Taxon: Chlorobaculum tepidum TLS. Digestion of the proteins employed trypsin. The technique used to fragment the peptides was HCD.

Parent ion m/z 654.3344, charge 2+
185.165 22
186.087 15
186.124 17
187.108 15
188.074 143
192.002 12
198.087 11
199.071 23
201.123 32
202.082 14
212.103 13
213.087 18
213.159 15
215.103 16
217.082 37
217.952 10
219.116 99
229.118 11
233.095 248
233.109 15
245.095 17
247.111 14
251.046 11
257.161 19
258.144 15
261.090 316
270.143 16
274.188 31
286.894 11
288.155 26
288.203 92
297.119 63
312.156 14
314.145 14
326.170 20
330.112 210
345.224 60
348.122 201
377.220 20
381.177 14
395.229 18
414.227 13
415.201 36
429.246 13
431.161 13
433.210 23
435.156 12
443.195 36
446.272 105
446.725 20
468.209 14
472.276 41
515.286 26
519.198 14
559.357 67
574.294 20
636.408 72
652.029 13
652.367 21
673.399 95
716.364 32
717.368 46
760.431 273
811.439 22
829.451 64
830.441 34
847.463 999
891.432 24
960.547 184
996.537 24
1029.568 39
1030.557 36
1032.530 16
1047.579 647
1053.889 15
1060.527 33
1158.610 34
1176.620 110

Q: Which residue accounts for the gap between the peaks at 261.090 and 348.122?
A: The gap equals 87.032 and corresponds to serine (S), which has a residue mass of 87.032.

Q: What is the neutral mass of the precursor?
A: The calculation (m/z − 1.00728) × 2 returns 1306.654 Da.

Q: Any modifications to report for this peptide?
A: No, none to report.

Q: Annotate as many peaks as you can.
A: y2 = 274.188, y3 = 345.224, y4 = 446.272, y5 = 559.357, y6 = 673.399, y7 = 760.431, y8 = 847.463, y9 = 960.547, y10 = 1047.579, y11 = 1176.620, b2 = 261.090, b3 = 348.122, y2-17 = 257.161, y4-17 = 429.246, y8-18 = 829.451, y8-17 = 830.441, y10-18 = 1029.568, y10-17 = 1030.557, y10-18^2+ = 515.286, y11-18 = 1158.610, b3-18 = 330.112, b4-18 = 443.195, a2 = 233.095, int(ES-18) = 199.071, int(SI) = 201.123, int(SN) = 202.082, int(ES) = 217.082, int(SIS-18) = 270.143, int(SIS) = 288.155

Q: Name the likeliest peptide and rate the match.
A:
1. MESISSNLTAVR: 0.99

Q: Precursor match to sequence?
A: The theoretical m/z is 654.3348, which gives an error of -0.7 ppm.